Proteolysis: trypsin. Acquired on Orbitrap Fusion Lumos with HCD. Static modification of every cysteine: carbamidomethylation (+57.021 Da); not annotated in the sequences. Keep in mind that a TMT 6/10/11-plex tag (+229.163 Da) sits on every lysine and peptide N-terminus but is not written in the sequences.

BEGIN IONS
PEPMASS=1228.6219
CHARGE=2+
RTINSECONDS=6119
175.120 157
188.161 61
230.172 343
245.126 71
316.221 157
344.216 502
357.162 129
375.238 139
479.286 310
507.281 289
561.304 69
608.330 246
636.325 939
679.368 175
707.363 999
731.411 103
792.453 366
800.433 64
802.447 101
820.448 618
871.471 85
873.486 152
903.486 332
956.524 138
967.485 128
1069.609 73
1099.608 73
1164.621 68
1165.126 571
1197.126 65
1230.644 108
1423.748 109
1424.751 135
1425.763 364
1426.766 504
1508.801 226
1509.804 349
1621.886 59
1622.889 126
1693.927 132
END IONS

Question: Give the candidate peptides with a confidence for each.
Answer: NYEAIM[+15.9949]PVCIM[+15.9949]AAGLGELSR (very high, 99%)

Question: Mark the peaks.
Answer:
175.120,y1
230.172,tag ion
245.126,y2-NH3
316.221,a1
344.216,b1
357.162,internal PVC
375.238,y3
479.286,a2
507.281,b2
561.304,y5
608.330,a3
636.325,b3
679.368,a4
707.363,b4
731.411,y7
792.453,a5
802.447,y8
820.448,b5
873.486,y9
903.486,b6-CH4SO
956.524,y10-CH4SO
967.485,b6
1069.609,y11-CH4SO
1099.608,b8-CH4SO
1425.763,y14-CH4SO
1426.766,y14-CH4SO M+1

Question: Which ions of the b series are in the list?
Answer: b1, b2, b3, b4, b5 and b6.